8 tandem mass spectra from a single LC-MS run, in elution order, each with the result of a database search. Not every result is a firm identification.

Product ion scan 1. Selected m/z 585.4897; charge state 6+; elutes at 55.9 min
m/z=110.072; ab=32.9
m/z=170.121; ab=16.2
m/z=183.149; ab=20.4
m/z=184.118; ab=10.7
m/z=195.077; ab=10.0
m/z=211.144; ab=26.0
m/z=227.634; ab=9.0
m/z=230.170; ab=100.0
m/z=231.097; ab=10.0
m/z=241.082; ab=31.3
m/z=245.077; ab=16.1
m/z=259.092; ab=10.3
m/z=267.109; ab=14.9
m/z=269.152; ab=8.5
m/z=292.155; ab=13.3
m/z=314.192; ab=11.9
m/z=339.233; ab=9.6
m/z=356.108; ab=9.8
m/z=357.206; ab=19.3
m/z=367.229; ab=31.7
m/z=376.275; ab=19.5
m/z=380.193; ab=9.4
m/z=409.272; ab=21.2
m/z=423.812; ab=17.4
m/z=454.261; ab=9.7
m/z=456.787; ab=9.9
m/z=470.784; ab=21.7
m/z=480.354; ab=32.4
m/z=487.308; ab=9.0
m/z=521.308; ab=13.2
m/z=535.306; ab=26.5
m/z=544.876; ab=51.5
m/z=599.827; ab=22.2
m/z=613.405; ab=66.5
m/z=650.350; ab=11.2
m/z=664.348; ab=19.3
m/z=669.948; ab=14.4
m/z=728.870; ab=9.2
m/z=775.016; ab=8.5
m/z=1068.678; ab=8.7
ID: [TMT6plex]-HSEK[TMT6plex]EEEEEEDEPLIHEIIK[TMT6plex]K[TMT6plex] at M+1
P(correct): 99%
Next best: n/a
PTMs: a TMT 6/10/11-plex tag on the N-terminus, a TMT 6/10/11-plex tag on K4, a TMT 6/10/11-plex tag on K20 and a TMT 6/10/11-plex tag on K21 | Bond coverage: 15 of 20 | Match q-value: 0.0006
Peaks accounted for: imm H at 110.072 | PL-28 internal at 183.149 | b1^2 at 184.118 | PL internal at 211.144 | b2^2 at 227.634 | cleaved tag at 230.170 | EE-28 internal at 231.097 | EE-18 internal at 241.082 | ED internal at 245.077 | EE internal at 259.092 | HE internal at 267.109 | b3^2 at 292.155 | b4^3 at 314.192 | a1 at 339.233 | b5^3 at 357.206 | b1 at 367.229 | y1 at 376.275 | IHE internal at 380.193 | y6^3 at 409.272 | y3^2 at 423.812 | b2 at 454.261 | b4^2 at 470.784 | y4^2 at 480.354 | EK[TMT6plex] internal at 487.308 | b5^2 at 535.306 | y5^2 at 544.876 | b6^2 at 599.827 | y6^2 at 613.405 | b7^2 at 664.348 | y7^2 at 669.948 | b8^2 at 728.870 | y9^2 at 775.016

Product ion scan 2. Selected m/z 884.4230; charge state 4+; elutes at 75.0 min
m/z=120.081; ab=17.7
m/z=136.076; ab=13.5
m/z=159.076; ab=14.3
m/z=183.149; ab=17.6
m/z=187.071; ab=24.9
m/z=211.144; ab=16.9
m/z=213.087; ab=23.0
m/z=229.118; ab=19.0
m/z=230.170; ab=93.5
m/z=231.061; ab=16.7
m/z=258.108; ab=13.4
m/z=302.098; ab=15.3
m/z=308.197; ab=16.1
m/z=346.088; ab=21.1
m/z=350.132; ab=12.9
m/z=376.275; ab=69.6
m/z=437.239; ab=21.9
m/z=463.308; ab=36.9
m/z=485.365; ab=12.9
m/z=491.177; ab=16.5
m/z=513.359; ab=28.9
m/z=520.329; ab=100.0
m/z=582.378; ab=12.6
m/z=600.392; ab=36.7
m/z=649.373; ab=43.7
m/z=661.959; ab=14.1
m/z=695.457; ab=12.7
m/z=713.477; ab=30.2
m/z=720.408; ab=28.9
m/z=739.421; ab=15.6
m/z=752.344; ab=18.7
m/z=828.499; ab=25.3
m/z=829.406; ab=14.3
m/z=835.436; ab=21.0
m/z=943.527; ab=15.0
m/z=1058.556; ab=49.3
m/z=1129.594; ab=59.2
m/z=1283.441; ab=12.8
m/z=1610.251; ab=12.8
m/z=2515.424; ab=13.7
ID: [TMT6plex]-LGLSIDDDAVEADADM[Oxidation]PPLEEADADAEGSK[TMT6plex] at M+1
P(correct): 85%
Next best: n/a
PTMs: a TMT 6/10/11-plex tag on the N-terminus, oxidation on M16 and a TMT 6/10/11-plex tag on K30 | Bond coverage: 14 of 29 | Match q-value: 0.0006
Peaks accounted for: DA-28 internal at 159.076 | PL-28 internal at 183.149 | DA internal at 187.071 | PL internal at 211.144 | ID internal at 229.118 | cleaved tag at 230.170 | DD internal at 231.061 | ADA internal at 258.108 | DDA internal at 302.098 | PPL internal at 308.197 | DDD internal at 346.088 | y1 at 376.275 | PPLE internal at 437.239 | y2 at 463.308 | a3 at 485.365 | b3 at 513.359 | y3 at 520.329 | b4-18 at 582.378 | b4 at 600.392 | y4 at 649.373 | b5 at 713.477 | y5 at 720.408 | b6 at 828.499 | y14^2 at 829.406 | y6 at 835.436 | b7 at 943.527 | b8 at 1058.556 | b9 at 1129.594

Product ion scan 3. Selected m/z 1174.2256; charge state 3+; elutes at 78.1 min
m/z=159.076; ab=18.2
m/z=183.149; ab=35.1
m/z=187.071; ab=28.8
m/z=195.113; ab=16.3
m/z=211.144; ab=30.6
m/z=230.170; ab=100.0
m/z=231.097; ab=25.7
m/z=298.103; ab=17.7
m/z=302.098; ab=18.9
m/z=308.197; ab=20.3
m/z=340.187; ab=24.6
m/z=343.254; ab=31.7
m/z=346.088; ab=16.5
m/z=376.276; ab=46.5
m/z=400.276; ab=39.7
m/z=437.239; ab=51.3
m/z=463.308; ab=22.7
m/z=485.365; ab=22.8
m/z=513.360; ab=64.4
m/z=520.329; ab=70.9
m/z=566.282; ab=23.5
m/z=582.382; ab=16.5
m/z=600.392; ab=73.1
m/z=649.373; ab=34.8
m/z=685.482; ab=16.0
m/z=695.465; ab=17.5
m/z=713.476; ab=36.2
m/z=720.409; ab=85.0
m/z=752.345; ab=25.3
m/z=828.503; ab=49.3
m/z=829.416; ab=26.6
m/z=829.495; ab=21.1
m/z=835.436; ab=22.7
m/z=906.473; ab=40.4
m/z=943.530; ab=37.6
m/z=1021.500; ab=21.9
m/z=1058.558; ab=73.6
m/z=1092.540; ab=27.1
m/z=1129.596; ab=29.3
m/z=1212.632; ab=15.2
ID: [TMT6plex]-LGLSIDDDATEADADMPPLEEADADAEGSK[TMT6plex] at M+1
P(correct): 99%
Next best: n/a
PTMs: a TMT 6/10/11-plex tag on the N-terminus and a TMT 6/10/11-plex tag on K30 | Bond coverage: 19 of 29 | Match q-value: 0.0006
Peaks accounted for: DA-28 internal at 159.076 | PL-28 internal at 183.149 | DA internal at 187.071 | PP internal at 195.113 | PL internal at 211.144 | cleaved tag at 230.170 | TE internal at 231.097 | DDA internal at 302.098 | PPL internal at 308.197 | PLE internal at 340.187 | b1 at 343.254 | DDD internal at 346.088 | y1 at 376.276 | b2 at 400.276 | PPLE internal at 437.239 | y2 at 463.308 | a3 at 485.365 | b3 at 513.360 | y3 at 520.329 | PPLEE internal at 566.282 | b4-18 at 582.382 | b4 at 600.392 | y4 at 649.373 | a5 at 685.482 | b5-18 at 695.465 | b5 at 713.476 | y5 at 720.409 | b6 at 828.503 | y14^2 at 829.416 | y6 at 835.436 | y7 at 906.473 | b7 at 943.530 | y8 at 1021.500 | b8 at 1058.558 | y9 at 1092.540 | b9 at 1129.596 | b10-18 at 1212.632

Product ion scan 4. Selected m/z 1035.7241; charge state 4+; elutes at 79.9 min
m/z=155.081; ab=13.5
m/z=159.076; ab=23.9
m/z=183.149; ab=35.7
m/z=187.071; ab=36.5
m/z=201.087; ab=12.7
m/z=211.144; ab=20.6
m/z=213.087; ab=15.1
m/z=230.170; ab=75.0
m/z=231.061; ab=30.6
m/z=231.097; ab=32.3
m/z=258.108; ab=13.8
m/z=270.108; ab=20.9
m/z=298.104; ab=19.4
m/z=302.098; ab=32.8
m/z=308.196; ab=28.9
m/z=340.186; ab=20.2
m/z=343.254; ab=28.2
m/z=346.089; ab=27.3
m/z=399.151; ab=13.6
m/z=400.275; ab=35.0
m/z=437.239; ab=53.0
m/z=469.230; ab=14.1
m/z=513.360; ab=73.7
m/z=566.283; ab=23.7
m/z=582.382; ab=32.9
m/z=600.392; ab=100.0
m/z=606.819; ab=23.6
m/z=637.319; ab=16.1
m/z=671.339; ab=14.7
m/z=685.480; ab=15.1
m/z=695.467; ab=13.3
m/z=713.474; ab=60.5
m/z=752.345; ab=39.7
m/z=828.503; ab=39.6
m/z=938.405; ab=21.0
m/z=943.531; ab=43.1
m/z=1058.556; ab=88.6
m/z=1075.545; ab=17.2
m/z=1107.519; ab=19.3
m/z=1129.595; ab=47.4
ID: [TMT6plex]-LGLSIDDDATEADADMPPLEEADADAEGSK[TMT6plex]M[Oxidation]EEVD at M+1
P(correct): 40%
Next best: [TMT6plex]-LGLSIDDDATEADADM[Oxidation]PPLEEADADAEGSK[TMT6plex]MEEVD at M+1, 35%; [TMT6plex]-LGLSIDDDATEADADMP[Oxidation]PLEEADADAEGSK[TMT6plex]MEEVD at M+1, 5%; [TMT6plex]-LGLSIDDDATEADADMPP[Oxidation]LEEADADAEGSK[TMT6plex]MEEVD at M+1, 5%
These differ only in where the modification sits.
Peaks accounted for (top candidate): DA-28 internal at 159.076 | PL-28 internal at 183.149 | DA internal at 187.071 | EA internal at 201.087 | PL internal at 211.144 | TE-18 internal at 213.087 | cleaved tag at 230.170 | DD internal at 231.061 | TE internal at 231.097 | ADA internal at 258.108 | DDA internal at 302.098 | PPL internal at 308.196 | PLE internal at 340.186 | b1 at 343.254 | DDD internal at 346.089 | b2 at 400.275 | PPLE internal at 437.239 | PLEE internal at 469.230 | b3 at 513.360 | PPLEE internal at 566.283 | b4-18 at 582.382 | b4 at 600.392 | PPLEEA internal at 637.319 | a5 at 685.480 | b5-18 at 695.467 | b5 at 713.474 | b6 at 828.503 | b7 at 943.531 | b8 at 1058.556 | y8-64 at 1075.545 | b9 at 1129.595

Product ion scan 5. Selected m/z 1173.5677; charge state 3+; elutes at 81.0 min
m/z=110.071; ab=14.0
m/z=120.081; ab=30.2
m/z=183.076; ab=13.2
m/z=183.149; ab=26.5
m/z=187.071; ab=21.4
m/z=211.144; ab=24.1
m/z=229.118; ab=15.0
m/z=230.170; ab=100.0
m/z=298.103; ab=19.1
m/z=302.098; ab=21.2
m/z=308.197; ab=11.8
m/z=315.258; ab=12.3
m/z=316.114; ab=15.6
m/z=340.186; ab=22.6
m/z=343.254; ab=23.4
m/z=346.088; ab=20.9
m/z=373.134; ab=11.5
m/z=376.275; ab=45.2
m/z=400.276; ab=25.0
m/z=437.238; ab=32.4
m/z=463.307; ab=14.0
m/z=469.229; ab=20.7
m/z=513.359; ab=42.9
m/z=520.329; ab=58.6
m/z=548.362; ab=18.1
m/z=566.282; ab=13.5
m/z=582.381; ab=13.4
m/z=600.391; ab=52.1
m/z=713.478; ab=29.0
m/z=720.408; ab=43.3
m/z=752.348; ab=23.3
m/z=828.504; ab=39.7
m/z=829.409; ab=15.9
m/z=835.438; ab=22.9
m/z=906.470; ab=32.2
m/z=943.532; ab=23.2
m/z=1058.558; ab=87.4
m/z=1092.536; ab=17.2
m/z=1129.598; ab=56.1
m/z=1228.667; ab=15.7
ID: [TMT6plex]-LGLSIDDDAVEADADMPPLEEADADAEGSK[TMT6plex] at M+1
P(correct): 99%
Next best: n/a
PTMs: a TMT 6/10/11-plex tag on the N-terminus and a TMT 6/10/11-plex tag on K30 | Bond coverage: 18 of 29 | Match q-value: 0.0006
Peaks accounted for: PL-28 internal at 183.149 | DA internal at 187.071 | PL internal at 211.144 | ID internal at 229.118 | cleaved tag at 230.170 | EAD-18 internal at 298.103 | DDA internal at 302.098 | PPL internal at 308.197 | a1 at 315.258 | EAD internal at 316.114 | PLE internal at 340.186 | b1 at 343.254 | DDD internal at 346.088 | ADAD internal at 373.134 | y1 at 376.275 | b2 at 400.276 | PPLE internal at 437.238 | y2 at 463.307 | PLEE internal at 469.229 | b3 at 513.359 | y3 at 520.329 | PPLEE internal at 566.282 | b4-18 at 582.381 | b4 at 600.391 | b5 at 713.478 | y5 at 720.408 | b6 at 828.504 | y14^2 at 829.409 | y6 at 835.438 | y7 at 906.470 | b7 at 943.532 | b8 at 1058.558 | y9 at 1092.536 | b9 at 1129.598 | b10 at 1228.667

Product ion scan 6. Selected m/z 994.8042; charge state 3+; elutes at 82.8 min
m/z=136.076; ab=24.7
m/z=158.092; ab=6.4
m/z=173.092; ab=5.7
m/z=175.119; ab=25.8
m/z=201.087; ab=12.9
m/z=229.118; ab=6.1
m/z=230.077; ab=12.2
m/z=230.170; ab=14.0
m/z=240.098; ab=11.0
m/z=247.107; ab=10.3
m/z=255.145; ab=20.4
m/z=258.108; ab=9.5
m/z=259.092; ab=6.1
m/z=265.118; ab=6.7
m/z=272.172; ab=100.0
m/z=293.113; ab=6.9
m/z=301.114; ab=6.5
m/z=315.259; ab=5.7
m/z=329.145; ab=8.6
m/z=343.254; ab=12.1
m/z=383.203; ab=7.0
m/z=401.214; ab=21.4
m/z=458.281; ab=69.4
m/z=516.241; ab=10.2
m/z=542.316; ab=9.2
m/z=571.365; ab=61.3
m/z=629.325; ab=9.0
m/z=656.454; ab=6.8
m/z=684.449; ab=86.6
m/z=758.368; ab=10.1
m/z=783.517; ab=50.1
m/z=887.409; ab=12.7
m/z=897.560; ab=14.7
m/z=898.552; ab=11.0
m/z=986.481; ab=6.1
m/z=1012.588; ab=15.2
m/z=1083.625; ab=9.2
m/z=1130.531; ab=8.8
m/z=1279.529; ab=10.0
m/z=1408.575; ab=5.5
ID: [+229.1629]-IDILVNN[+0.9840]AAEQYEC[+45.9877]GSVEEIDEPR
P(correct): 80%
Next best: [+229.1629]-IDILVN[+0.9840]NAAEQYEC[+45.9877]GSVEEIDEPR, 10%
These differ only in where the modification sits.
Peaks accounted for (top candidate): imm Y at 136.076 | y1-17 at 158.092 | AE-28 internal at 173.092 | y1 at 175.119 | AE internal at 201.087 | DI internal at 229.118 | NN[+0.9840] internal at 230.077 | cleaved tag at 230.170 | EQ-18 internal at 240.098 | y2-17 at 255.145 | EQ internal at 258.108 | EE internal at 259.092 | YE-28 internal at 265.118 | y2 at 272.172 | YE internal at 293.113 | NN[+0.9840]A internal at 301.114 | a1 at 315.259 | VNN[+0.9840] internal at 329.145 | b1 at 343.254 | y3-18 at 383.203 | y3 at 401.214 | b2 at 458.281 | y4 at 516.241 | b3 at 571.365 | y5 at 629.325 | a4 at 656.454 | b4 at 684.449 | y6 at 758.368 | b5 at 783.517 | y7 at 887.409 | b6 at 897.560 | y8 at 986.481 | b7 at 1012.588 | b8 at 1083.625 | y10 at 1130.531 | y11 at 1279.529 | y12 at 1408.575

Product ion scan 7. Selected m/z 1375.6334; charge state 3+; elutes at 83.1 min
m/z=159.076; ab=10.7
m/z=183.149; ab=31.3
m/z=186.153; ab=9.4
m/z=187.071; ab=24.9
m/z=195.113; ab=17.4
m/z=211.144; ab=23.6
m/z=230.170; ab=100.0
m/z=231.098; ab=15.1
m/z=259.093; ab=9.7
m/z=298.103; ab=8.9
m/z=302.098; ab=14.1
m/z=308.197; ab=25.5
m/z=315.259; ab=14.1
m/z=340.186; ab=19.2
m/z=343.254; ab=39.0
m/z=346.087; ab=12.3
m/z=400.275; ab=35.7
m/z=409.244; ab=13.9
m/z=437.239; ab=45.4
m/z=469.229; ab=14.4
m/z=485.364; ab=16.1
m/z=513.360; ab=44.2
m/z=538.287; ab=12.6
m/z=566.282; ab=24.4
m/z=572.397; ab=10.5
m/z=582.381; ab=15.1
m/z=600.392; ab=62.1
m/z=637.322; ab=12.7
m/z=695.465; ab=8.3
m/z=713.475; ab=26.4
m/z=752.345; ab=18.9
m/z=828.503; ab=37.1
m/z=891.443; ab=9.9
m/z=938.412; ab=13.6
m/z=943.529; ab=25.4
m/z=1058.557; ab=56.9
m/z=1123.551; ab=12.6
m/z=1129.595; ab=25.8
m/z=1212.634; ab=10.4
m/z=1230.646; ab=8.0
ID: [TMT6plex]-LGLSIDDDATEADADMPPLEEADADAEGSK[TMT6plex]MEEVD at M+2
P(correct): 90%
Next best: n/a
PTMs: a TMT 6/10/11-plex tag on the N-terminus and a TMT 6/10/11-plex tag on K30 | Bond coverage: 11 of 34 | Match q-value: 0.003
Peaks accounted for: DA-28 internal at 159.076 | PL-28 internal at 183.149 | DA internal at 187.071 | PP internal at 195.113 | PL internal at 211.144 | cleaved tag at 230.170 | TE internal at 231.098 | EE internal at 259.093 | DDA internal at 302.098 | PPL internal at 308.197 | a1 at 315.259 | PLE internal at 340.186 | b1 at 343.254 | DDD internal at 346.087 | b2 at 400.275 | PPLE internal at 437.239 | PLEE internal at 469.229 | a3 at 485.364 | b3 at 513.360 | PPLEE internal at 566.282 | a4 at 572.397 | b4-18 at 582.381 | b4 at 600.392 | PPLEEA internal at 637.322 | b5-18 at 695.465 | b5 at 713.475 | b6 at 828.503 | b7 at 943.529 | b8 at 1058.557 | y8 at 1123.551 | b9 at 1129.595 | b10-18 at 1212.634 | b10 at 1230.646

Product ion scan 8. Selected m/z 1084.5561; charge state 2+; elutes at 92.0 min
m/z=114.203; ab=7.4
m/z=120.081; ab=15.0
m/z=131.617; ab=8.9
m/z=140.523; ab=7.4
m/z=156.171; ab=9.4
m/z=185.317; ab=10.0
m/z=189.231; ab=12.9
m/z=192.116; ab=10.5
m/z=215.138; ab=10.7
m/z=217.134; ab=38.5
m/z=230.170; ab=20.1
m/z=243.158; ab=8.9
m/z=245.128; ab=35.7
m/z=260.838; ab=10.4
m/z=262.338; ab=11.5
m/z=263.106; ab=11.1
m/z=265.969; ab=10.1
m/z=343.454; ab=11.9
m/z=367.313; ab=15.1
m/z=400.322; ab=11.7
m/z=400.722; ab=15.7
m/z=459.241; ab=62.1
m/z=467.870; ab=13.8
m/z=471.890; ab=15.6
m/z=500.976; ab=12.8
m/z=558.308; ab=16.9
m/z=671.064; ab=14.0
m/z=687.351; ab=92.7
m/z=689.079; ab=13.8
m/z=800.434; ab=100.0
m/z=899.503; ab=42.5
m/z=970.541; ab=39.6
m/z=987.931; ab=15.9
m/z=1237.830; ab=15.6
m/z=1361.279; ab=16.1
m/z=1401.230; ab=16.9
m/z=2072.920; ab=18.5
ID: [TMT6plex]-NDVELVAINDPFITTDY
P(correct): 80%
Next best: n/a
Peaks accounted for: imm F at 120.081 | IT internal at 215.138 | PF-28 internal at 217.134 | cleaved tag at 230.170 | PF internal at 245.128 | b2 at 459.241 | b3 at 558.308 | b4 at 687.351 | b5 at 800.434 | b6 at 899.503 | b7 at 970.541

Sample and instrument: The sample originates from Lathyrus oleraceus subsp. oleraceus. Experimental condition: material: seed protein isolate. Peptides were generated by digestion with trypsin. Acquisition: HCD on Q Exactive.